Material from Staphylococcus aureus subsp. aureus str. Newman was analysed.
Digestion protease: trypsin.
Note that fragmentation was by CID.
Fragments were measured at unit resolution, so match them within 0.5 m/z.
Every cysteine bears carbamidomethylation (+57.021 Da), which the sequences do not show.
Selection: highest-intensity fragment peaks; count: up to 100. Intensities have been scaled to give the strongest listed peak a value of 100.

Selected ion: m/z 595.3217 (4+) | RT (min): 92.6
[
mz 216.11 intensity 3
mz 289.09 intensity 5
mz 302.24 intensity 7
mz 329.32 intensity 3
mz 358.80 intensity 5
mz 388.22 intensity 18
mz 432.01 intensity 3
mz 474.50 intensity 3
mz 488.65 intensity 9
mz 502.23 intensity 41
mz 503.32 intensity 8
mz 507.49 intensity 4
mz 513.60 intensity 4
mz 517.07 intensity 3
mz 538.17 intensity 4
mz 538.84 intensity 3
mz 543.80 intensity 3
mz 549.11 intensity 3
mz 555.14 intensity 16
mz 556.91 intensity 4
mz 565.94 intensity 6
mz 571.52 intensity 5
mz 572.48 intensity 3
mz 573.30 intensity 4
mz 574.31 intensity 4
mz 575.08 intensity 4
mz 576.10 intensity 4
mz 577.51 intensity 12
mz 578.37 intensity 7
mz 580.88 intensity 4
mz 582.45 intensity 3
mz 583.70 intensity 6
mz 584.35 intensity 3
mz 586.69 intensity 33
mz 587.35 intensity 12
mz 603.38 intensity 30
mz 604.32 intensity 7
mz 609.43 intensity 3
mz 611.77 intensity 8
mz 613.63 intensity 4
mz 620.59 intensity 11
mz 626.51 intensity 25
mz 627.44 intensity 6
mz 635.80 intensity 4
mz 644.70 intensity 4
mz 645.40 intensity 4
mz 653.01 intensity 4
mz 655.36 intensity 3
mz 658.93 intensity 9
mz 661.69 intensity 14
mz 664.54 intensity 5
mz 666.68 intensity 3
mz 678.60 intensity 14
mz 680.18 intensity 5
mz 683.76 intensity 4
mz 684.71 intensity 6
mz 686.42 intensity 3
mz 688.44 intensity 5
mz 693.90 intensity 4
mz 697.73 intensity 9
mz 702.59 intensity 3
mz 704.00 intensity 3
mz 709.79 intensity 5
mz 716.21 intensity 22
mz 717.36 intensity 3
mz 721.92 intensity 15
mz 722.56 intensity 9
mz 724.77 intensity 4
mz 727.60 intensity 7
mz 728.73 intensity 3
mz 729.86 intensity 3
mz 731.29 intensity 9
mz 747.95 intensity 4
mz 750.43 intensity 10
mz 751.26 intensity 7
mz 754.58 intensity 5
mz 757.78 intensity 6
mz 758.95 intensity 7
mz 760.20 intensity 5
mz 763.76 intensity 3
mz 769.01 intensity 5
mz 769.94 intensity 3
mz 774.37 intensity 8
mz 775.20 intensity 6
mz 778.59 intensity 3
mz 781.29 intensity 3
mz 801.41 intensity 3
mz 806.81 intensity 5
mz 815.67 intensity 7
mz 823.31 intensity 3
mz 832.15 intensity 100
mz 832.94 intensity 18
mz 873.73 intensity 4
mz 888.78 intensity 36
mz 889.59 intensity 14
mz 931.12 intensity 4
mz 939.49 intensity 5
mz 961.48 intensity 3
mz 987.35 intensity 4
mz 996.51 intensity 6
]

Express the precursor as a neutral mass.
Mass (neutral) 2377.258 Da, computed as (m/z − 1.00728) × 4.

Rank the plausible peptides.
1) TNIGHIILIDKDDVDITNVNR: 99%

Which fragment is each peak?
289.09	y2
388.22	y3
502.23	y4
603.38	y5
721.92	y19+++
216.11	b2
488.65	b9++
774.37	b14++
832.15	b15++
555.14	b15+++
888.78	b16++
626.51	b17+++
697.73	b19+++
731.29	b7-H2O
503.32	y4 isotope
604.32	y5 isotope